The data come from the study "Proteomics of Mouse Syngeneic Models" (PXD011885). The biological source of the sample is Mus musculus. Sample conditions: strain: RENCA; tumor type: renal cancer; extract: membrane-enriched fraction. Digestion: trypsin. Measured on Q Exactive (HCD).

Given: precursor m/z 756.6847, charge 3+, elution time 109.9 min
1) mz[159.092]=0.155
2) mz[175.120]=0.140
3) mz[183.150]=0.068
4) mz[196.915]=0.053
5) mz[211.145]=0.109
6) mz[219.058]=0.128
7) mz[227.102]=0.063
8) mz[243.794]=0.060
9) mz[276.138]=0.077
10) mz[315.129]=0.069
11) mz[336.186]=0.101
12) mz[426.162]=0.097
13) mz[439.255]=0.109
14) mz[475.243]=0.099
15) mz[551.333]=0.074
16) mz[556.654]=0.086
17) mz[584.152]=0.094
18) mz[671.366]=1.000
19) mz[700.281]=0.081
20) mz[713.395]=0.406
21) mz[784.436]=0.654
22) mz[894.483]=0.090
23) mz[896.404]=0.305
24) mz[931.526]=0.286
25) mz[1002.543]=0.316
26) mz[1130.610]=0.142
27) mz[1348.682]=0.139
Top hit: QDAQC(+57.02)IDC(+57.02)FQAFLPVHYR
Assignment confidence: strong, 90%
Other candidates: none close
Formula: C100H146N28O29S2
Calculated monoisotopic mass: 2267.0252 Da
Precursor mass error: +3.1 ppm
Bond coverage: 8 of 17
Protein: GPI alpha-1,4-mannosyltransferase I, stabilizing subunit (Pigx, Q99LV7)
Protein's organism: Mus musculus
Measured neutral mass: 2267.032 Da
Order taken from the database: Q1-A3, Q4-F9, P14-V15, H16-Y17
What each peak is:
1) mz[159.092]=0.155 = ?
2) mz[175.120]=0.140 = y1
3) mz[183.150]=0.068 = LP-CO internal
4) mz[196.915]=0.053 = ?
5) mz[211.145]=0.109 = LP internal
6) mz[219.058]=0.128 = ?
7) mz[227.102]=0.063 = ?
8) mz[243.794]=0.060 = ?
9) mz[276.138]=0.077 = FQ internal
10) mz[315.129]=0.069 = b3
11) mz[336.186]=0.101 = y5^2
12) mz[426.162]=0.097 = b4-NH3
13) mz[439.255]=0.109 = ?
14) mz[475.243]=0.099 = y3
15) mz[551.333]=0.074 = ?
16) mz[556.654]=0.086 = ?
17) mz[584.152]=0.094 = ?
18) mz[671.366]=1.000 = y5
19) mz[700.281]=0.081 = ?
20) mz[713.395]=0.406 = ?
21) mz[784.436]=0.654 = y6
22) mz[894.483]=0.090 = ?
23) mz[896.404]=0.305 = ?
24) mz[931.526]=0.286 = y7
25) mz[1002.543]=0.316 = y8
26) mz[1130.610]=0.142 = y9
27) mz[1348.682]=0.139 = ?